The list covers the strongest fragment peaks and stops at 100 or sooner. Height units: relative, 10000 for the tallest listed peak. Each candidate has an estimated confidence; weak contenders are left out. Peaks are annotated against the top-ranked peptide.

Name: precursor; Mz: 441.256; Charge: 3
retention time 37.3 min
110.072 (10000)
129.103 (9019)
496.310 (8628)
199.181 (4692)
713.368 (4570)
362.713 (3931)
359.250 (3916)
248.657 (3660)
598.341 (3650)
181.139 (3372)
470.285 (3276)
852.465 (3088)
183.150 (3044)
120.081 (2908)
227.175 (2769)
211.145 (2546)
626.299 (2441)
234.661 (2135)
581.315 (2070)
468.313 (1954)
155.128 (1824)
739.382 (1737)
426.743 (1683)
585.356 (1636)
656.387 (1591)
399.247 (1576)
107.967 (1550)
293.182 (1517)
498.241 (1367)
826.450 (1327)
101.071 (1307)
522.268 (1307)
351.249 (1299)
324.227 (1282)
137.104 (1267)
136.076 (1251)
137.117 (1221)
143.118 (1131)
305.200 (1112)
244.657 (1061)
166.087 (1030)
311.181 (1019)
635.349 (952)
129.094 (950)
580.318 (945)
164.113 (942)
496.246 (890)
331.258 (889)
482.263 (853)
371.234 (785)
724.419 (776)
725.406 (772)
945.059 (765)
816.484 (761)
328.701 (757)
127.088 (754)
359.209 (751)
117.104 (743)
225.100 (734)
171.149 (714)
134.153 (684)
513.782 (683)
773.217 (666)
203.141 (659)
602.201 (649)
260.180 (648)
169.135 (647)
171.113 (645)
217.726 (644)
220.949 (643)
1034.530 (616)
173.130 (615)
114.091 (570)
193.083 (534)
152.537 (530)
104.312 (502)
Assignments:
181.139 → y1+ +R(+6)
399.247 → y3+ +AF
470.285 → y4+ +A
598.341 → y5+ +Q
713.368 → y6+ +D
826.450 → y7+ +L
482.263 → y8++ +H
580.318 → y10++ +PV
260.180 → b2+ +R(+6)P
359.250 → b3+ +V
496.310 → b4+ +H
248.657 → b4++
305.200 → b5++ +L
724.419 → b6+ +D
362.713 → b6++
852.465 → b7+ +Q
426.743 → b7++
164.113 → y1-NH3+
311.181 → y2-NH3+
581.315 → y5-NH3+
331.258 → a3+
468.313 → a4+
101.071 → imm. Q
110.072 → imm. H
120.081 → imm. F
First choice: R(+6)PVHLDQAAFR(+6) - high, 99%
Elemental formula: C46[13C]12H92N20O15; Monoisotopic mass: 1320.7454 Da; Explained intensity: 50%; From protein: 5'-3' exoribonuclease 2 (XRN2, Q9H0D6); Protein positions: 806-816; Species: Homo sapiens

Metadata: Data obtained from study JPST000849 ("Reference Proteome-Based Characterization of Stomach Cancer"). Species: Homo sapiens. Recorded for this sample: strain: SNU-1; material: cells; health: stomach cancer; fraction: fraction 7. The protease here was trypsin. Mass spectrometer: Q Exactive. Fragmentation method: HCD.